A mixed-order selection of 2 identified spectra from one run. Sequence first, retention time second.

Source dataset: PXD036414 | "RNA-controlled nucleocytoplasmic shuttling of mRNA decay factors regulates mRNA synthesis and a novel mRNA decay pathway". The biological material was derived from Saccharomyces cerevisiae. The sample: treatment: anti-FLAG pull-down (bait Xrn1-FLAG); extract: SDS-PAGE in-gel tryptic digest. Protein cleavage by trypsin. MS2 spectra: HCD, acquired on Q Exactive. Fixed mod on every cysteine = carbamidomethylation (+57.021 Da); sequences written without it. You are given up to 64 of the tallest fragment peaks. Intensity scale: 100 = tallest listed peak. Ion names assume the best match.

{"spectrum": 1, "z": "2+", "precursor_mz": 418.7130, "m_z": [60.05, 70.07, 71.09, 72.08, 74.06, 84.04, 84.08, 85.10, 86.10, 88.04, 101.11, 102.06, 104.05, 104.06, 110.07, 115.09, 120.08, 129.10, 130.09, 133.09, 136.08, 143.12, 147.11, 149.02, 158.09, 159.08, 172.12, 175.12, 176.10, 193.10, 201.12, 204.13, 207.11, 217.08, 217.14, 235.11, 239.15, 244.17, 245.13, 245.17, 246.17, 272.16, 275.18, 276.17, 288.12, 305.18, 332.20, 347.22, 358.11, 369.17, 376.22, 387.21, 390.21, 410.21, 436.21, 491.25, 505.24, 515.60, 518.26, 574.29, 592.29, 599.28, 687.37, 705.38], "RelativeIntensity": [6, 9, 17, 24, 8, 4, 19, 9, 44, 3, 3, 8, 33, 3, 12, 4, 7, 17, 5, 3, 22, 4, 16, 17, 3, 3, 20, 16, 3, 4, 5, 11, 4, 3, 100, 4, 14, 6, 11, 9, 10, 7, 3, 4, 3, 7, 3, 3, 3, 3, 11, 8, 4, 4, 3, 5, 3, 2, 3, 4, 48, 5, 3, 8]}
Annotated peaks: 147.11 (y1+) | 204.13 (y2+) | 305.18 (y3+) | 376.22 (y4+) | 491.25 (y5+) | 592.29 (y6+) | 705.38 (y7+) | 245.13 (b2+) | 129.10 (y1-H2O+) | 130.09 (y1-NH3+) | 574.29 (y6-H2O+) | 687.37 (y7-H2O+) | 217.14 (a2+) | 159.08 (internal-TG) | 217.08 (internal-TD) | 288.12 (internal-TDA) | 74.06 (immonium T) | 84.08 (immonium K-NH3) | 86.10 (immonium L/I) | 88.04 (immonium D) | 101.11 (immonium K) | 104.05 (immonium M)
Proposed sequence: MITDATGK
Posterior probability: 0.99
Other contenders: none close
Elution time: 51.4 minutes

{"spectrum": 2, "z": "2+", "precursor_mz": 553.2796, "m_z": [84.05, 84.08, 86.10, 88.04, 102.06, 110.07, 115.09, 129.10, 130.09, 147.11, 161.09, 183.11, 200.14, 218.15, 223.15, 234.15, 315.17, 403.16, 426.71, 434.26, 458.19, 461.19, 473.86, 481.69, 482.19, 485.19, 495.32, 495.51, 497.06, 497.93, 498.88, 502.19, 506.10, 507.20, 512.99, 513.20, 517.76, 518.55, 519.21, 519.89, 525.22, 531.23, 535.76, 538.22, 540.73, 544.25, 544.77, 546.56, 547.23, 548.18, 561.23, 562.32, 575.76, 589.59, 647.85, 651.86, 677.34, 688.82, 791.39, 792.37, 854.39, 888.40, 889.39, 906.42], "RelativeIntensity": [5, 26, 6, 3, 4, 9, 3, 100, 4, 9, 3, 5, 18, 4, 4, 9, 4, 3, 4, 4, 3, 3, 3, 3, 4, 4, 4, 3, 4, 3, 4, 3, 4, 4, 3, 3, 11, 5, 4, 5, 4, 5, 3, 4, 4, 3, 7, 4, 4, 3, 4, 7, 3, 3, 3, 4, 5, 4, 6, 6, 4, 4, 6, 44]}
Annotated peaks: 147.11 (y1+) | 234.15 (y2+) | 434.26 (y4+) | 562.32 (y5+) | 677.34 (y6+) | 791.39 (y7+) | 906.42 (y8+) | 517.76 (y9++) | 200.14 (b2+) | 315.17 (b3+) | 129.10 (y1-H2O+) | 130.09 (y1-NH3+) | 888.40 (y8-H2O+) | 889.39 (y8-NH3+) | 183.11 (b2-NH3+) | 544.77 (parent-NH3++) | 84.05 (immonium Q-NH3) | 84.08 (immonium K-NH3) | 86.10 (immonium L/I) | 88.04 (immonium D)
Proposed sequence: AKN(deam)NDQSLSK
Posterior probability: 0.95
Other contenders: AKNN(deam)DQSLSK, probability 0.05
Elution time: 44.1 minutes